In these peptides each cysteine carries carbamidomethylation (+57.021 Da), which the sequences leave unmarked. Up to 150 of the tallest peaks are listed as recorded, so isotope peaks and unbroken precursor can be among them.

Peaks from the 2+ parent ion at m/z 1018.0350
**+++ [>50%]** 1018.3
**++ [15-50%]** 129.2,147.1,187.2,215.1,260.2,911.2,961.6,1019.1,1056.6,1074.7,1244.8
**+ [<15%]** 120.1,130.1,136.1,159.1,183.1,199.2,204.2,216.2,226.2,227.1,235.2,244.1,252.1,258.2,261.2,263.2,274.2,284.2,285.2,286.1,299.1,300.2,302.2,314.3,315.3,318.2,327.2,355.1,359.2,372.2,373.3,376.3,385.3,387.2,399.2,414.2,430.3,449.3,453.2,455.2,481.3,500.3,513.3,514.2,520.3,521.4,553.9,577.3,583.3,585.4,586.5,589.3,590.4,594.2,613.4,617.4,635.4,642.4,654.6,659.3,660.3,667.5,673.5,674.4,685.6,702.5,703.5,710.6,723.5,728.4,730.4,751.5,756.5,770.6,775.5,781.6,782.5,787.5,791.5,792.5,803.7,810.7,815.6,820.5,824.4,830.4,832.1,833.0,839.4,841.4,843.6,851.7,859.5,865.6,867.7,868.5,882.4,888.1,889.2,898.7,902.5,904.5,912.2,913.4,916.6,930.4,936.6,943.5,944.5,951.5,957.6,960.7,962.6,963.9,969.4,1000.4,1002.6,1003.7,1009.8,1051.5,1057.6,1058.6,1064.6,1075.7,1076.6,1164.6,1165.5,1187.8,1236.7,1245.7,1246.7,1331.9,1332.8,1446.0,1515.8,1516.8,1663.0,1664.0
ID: DVSAGCNSGLLGIRDFLLK
P(correct): 99%
Modifications: only the fixed ones
Elemental formula: C88H147N25O28S
Monoisotopic mass: 2034.0568 Da
Precursor mass error: -0.7 ppm
Cleavages seen: 17 of 18
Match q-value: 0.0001
Organism: Exaiptasia diaphana
Stretches of unproven order: F16-L17
Fragment matches: 961.6 = y8; 187.2 = a2; 911.2 = y17^2; 215.1 = b2; 1056.6 = y9-H2O or b11-H2O; 1074.7 = y9; 1244.8 = y11; 260.2 = y2; 129.2 = y1-H2O; 147.1 = y1; 962.6 = y8 iso1; 960.7 = y18^2; 520.3 = y4; 284.2 = b3-H2O; 120.1 = Imm-F; 867.7 = y16^2; 791.5 = y6; 1245.7 = y11 iso1; 832.1 = y15^2 or b16^2; 1075.7 = y9 iso1; 355.1 = b4-H2O; 1331.9 = y12; 302.2 = b3; 803.7 = y14^2; 373.3 = y3 or b4; 1187.8 = y10; 1446.0 = y13; 723.5 = y13^2; 274.2 = a3; 521.4 = y4 iso1; 1332.8 = y12 iso1; 617.4 = y5-H2O; 635.4 = y5; 792.5 = y6 iso1; 1516.8 = b15 iso1; 1515.8 = b15; 1664.0 = y15 iso1; 904.5 = y7; 1663.0 = y15; 430.3 = b5

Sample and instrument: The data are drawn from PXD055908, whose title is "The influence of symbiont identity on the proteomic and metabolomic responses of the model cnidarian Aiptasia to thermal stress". Sample source (organism): Exaiptasia diaphana. Digestion protease: trypsin. Data were collected with HCD fragmentation on Orbitrap Fusion Lumos. MS2 resolution: low (0.5 m/z tolerance).